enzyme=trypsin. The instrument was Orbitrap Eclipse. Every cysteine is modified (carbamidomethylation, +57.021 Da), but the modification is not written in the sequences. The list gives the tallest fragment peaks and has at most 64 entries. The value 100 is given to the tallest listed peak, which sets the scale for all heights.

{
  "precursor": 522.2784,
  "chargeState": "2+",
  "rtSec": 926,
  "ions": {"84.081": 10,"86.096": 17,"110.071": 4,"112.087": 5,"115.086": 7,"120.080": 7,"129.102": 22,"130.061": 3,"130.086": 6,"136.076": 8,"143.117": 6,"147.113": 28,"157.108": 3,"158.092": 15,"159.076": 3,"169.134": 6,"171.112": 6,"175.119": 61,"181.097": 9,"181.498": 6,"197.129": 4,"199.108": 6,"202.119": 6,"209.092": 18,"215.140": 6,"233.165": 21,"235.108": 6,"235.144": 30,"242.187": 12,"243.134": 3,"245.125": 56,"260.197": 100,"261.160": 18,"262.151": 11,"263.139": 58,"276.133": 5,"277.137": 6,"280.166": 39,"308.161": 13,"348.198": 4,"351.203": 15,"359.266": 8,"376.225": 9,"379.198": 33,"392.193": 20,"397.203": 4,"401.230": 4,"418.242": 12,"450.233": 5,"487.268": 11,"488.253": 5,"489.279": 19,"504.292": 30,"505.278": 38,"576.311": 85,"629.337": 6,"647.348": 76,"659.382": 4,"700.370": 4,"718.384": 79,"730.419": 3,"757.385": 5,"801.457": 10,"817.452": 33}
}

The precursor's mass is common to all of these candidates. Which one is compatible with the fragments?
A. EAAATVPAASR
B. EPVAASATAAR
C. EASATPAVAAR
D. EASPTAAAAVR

EPVAASATAAR (B). Tally of matched b and y ions: 3 for A, 7 for B, 1 for C and 2 for D.

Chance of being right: 99%
Fragment assignments:
y6 576.311
y8 718.384
y7 647.348
y1 175.119
y9 817.452
b4-H2O 379.198
y5 489.279
b2-H2O 209.092
y1-NH3 158.092
b3-H2O 308.161
y4 418.242
a2 199.108
y7-H2O 629.337
immonium R-NH3 112.087
b5-H2O 450.233
y8-H2O 700.370
y1-H2O 157.108